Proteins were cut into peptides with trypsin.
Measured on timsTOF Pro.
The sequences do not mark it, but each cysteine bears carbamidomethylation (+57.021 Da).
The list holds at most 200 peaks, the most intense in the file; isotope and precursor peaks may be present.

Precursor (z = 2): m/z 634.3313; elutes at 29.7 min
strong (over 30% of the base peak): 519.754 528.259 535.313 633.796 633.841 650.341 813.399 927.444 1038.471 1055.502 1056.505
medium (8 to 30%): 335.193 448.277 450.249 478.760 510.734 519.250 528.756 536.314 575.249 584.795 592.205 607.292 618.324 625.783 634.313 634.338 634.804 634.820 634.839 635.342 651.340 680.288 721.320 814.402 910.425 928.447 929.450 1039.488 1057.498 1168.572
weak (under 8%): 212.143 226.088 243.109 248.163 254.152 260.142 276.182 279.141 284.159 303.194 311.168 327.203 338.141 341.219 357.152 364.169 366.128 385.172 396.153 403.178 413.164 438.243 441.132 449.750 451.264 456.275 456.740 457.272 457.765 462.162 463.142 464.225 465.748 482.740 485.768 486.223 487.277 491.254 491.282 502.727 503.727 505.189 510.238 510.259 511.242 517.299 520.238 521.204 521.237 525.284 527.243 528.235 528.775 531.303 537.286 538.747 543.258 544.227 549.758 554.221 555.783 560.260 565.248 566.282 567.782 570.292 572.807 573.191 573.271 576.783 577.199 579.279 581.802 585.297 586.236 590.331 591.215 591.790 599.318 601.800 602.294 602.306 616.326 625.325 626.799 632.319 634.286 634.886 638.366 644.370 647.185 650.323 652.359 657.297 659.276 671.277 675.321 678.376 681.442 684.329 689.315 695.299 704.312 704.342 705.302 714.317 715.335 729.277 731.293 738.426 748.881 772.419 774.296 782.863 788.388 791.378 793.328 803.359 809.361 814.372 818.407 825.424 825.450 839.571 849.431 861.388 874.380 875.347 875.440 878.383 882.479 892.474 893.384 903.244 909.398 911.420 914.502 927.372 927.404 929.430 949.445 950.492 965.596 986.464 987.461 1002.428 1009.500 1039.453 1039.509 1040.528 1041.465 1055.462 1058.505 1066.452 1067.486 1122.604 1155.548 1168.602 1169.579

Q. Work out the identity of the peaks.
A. 248.163 y2, 335.193 y3, 448.277 y4, 535.313 y5, 650.341 y6, 813.399 y7, 927.444 y8, 464.225 y8^2, 1055.502 y9, 528.259 y9^2, 584.795 y10^2, 341.219 b3, 618.324 b5, 517.299 y5-H2O, 910.425 y8-NH3, 1038.471 y9-NH3, 519.250 y9-H2O^2, 715.335 b6-H2O, 803.359 b7-NH3, 590.331 a5, 625.325 prec-H2O^2, 243.109 int(QN), 366.128 int(YDS), 519.754 y9-H2O^2 13C, 528.756 y9^2 13C, 536.314 y5 13C, 585.297 y10^2 13C, 651.340 y6 13C, 814.402 y7 13C, 911.420 y8-NH3 13C, 928.447 y8 13C, 929.450 y8 13C2, 1056.505 y9 13C

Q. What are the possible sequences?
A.
1) VLQNYDSISTK, probability 99%

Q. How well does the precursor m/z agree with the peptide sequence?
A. We calculate m/z 634.3301, so the error is +1.9 ppm.

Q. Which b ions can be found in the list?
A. b3 and b5.

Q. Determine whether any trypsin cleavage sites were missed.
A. None present.